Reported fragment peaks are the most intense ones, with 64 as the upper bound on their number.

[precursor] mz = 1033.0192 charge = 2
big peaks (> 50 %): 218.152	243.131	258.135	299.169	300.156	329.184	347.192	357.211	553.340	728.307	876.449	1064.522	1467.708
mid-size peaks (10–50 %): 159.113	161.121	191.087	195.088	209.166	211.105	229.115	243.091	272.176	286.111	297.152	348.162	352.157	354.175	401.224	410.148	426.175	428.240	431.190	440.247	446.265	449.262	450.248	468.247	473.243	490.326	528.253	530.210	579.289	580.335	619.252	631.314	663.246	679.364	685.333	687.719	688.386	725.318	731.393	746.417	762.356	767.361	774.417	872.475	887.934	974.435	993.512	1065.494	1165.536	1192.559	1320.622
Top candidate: SVIQGLFQQGMMGIEVEAK [99%]
Molecular formula: C90H149N23O28S2; Theoretical neutral mass: 2064.0384 Da; Mass error: -7.0 ppm; Explained intensity: 30%; Bond coverage: 9 of 18; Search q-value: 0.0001; Protein's organism: Rattus norvegicus; Measured neutral mass: 2064.024 Da
Assigned peaks: 218.15 is y2, 347.19 is y3, 446.27 is y4, 688.39 is y6, 876.45 is y8, 1064.52 is y10, 1192.56 is y11, 1467.71 is y13, 1320.62 is b12, 329.18 is y3-H2O, 468.25 is b5-NH3, 580.34 is b6-H2O, 159.11 is a2, 299.17 is int IQG, 300.16 is int GIE

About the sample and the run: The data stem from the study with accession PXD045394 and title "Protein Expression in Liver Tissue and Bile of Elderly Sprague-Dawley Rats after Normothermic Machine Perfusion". The sample originates from Rattus norvegicus. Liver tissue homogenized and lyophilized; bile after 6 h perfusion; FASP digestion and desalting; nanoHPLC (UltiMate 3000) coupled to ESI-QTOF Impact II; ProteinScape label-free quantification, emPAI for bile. Sample conditions: strain: Sprague-Dawley; material: liver tissue. enzyme=trypsin. Tandem mass spectra were obtained on impact II.